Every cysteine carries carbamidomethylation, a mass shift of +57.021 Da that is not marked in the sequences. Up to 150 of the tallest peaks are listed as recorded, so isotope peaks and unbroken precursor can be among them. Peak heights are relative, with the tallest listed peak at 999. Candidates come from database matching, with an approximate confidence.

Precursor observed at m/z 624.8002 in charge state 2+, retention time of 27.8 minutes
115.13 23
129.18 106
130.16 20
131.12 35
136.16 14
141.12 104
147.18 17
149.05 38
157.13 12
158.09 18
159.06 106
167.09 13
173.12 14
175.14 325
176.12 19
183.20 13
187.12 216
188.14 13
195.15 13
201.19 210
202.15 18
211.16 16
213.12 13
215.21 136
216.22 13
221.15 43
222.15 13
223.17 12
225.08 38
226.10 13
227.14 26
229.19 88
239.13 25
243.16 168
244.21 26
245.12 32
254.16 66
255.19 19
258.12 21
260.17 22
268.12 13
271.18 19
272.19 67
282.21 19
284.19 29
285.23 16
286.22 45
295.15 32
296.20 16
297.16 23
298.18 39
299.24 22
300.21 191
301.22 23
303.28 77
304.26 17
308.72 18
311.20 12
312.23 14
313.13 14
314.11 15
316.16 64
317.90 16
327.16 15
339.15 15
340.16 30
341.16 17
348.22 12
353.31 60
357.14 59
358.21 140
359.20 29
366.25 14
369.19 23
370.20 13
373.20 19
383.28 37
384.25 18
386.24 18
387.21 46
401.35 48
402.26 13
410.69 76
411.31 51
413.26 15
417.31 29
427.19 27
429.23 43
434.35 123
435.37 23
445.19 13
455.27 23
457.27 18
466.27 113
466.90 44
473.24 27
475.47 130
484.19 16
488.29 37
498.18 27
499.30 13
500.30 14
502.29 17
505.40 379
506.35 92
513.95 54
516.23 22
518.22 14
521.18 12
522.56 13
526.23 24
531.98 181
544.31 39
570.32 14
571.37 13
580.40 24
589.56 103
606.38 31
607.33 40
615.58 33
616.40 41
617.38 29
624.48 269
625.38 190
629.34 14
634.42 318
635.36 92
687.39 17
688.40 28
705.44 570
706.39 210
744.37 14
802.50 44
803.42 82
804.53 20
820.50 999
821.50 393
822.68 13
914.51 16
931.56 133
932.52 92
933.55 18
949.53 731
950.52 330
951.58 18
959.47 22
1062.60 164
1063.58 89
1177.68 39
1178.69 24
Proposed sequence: ADLEDAEAMKR 0.99
Molecular formula: C50H85N15O20S
Monoisotopic mass: 1247.5816 Da
Precursor error: +3.4 ppm
Intensity explained: 64%
Stretches of unproven order: none
Annotation:
- 820.50: y7
- 949.53: y8
- 705.44: y6
- 821.50: y7 13C
- 505.40: y4
- 950.52: y8 13C
- 175.14: y1
- 634.42: y5
- 187.12: b2
- 706.39: y6 13C
- 300.21: b3
- 531.98: y9 2+
- 1062.60: y9
- 931.56: y8-H2O
- 475.47: y8 2+
- 434.35: y3
- 466.27: y8-H2O 2+
- 159.06: a2
- 589.56: y10 2+
- 506.35: y4 13C
- 635.36: y5 13C
- 1063.58: y9 13C
- 803.42: y7-NH3
- 303.28: y2
- 272.19: a3
- 353.31: y6 2+
- 401.35: a4
- 286.22: y2-NH3
- 802.50: y7-H2O
- 429.23: b4
- 1177.68: y10
- 544.31: b5
- 488.29: y4-NH3
- 417.31: y3-NH3
- 688.40: y6-NH3
- 526.23: b5-H2O
- 1178.69: y10 13C
- 435.37: y3 13C
- 804.53: y7-NH3 13C

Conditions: Sample origin: Trypanosoma brucei. The sample: strain: procyclic form 29-13; material: mitochondrial extract; extract: streptavidin pulldown of biotinylated proteins; genotype: RESC8-TurboID, RESC14 RNAi. Proteolysis: trypsin. Data were collected with HCD fragmentation on Orbitrap Fusion Lumos. MS2 resolution: low (0.5 m/z tolerance).